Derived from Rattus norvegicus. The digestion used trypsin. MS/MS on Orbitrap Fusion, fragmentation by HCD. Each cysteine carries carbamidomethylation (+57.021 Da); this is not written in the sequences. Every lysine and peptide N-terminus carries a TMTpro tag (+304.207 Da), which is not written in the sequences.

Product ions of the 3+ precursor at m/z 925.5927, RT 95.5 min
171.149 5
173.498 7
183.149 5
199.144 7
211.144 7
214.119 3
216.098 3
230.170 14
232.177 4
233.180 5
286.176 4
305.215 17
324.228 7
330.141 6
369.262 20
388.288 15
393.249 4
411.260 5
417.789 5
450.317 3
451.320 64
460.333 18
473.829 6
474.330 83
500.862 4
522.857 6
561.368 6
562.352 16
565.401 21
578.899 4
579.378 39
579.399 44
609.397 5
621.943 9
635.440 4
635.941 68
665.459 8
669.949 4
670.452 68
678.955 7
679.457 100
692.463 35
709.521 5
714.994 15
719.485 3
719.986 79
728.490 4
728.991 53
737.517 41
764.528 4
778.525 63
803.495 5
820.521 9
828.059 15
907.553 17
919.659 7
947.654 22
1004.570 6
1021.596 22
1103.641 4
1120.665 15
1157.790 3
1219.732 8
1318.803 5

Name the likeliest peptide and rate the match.
1. KPIPLLSVVVVNSQLQK - 0.99

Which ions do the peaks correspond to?
mz,ion
451.320,y1
579.378,y2
692.463,y3
820.521,y4
907.553,y5
1021.596,y6
1120.665,y7
1219.732,y8
1318.803,y9
737.517,b1
369.262,b1++
417.789,b2++
947.654,b3
474.330,b3++
522.857,b4++
1157.790,b5
579.399,b5++
635.941,b6++
679.457,b7++
728.991,b8++
778.525,b9++
828.059,b10++
561.368,y2-H2O
562.352,y2-NH3
803.495,y4-NH3
1004.570,y6-NH3
1103.641,y7-NH3
670.452,b7-H2O++
719.986,b8-H2O++
709.521,a1
919.659,a3
171.149,internal-VV-CO
183.149,internal-PI-CO
199.144,internal-VV
211.144,internal-PI
214.119,internal-VN
216.098,internal-SQ
286.176,internal-SVV
324.228,internal-IPL
330.141,internal-NSQ
411.260,internal-PLLS
609.397,internal-PLLSVV
305.215,tag ion

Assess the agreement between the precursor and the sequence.
Error -1.9 ppm vs. calculated m/z 925.5944.

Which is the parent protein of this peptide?
Acyl-coenzyme A thioesterase THEM4 (Them4, Q566R0), residues 176 to 192.

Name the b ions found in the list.
b1, b2, b3, b4, b5, b6, b7, b8, b9 and b10.